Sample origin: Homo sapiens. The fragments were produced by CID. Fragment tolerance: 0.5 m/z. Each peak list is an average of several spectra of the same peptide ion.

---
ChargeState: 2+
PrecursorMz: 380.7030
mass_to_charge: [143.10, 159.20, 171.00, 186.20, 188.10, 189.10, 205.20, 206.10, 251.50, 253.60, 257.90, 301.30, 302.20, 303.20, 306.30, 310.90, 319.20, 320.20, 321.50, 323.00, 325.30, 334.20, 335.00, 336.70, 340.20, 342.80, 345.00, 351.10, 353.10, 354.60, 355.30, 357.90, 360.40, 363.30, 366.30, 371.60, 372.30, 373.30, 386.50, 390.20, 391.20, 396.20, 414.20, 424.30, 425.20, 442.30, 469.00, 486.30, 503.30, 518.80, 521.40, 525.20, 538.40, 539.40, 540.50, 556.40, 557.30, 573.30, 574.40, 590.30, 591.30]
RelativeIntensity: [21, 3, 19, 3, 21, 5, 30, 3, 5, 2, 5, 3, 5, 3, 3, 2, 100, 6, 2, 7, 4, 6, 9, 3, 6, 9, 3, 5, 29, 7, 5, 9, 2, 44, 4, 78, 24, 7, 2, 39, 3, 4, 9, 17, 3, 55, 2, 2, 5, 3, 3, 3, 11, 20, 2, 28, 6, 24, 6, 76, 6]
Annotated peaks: 143.10 = a2, 159.20 = imm(W), 188.10 = y1-NH3, 205.20 = y1, 302.20 = y2-NH3, 319.20 = y2, 371.60 = p-H2O²⁺, 390.20 = y3, 391.20 = y3 M+1, 424.30 = b5-H2O, 425.20 = b5-H2O M+1, 442.30 = b5, 486.30 = y4-NH3, 503.30 = y4, 538.40 = b6-H2O, 539.40 = b6-NH3, 540.50 = b6-NH3 M+1, 556.40 = b6, 557.30 = b6 M+1, 573.30 = y5-NH3, 574.40 = y5-NH3 M+1, 590.30 = y5, 591.30 = y5 M+1
Possible identities:
#1 GISLANW (0.99)
Source protein: Lysozyme C (LYZ, P61626)
Position in protein: 40-46
Stretches of unproven order: G1-I2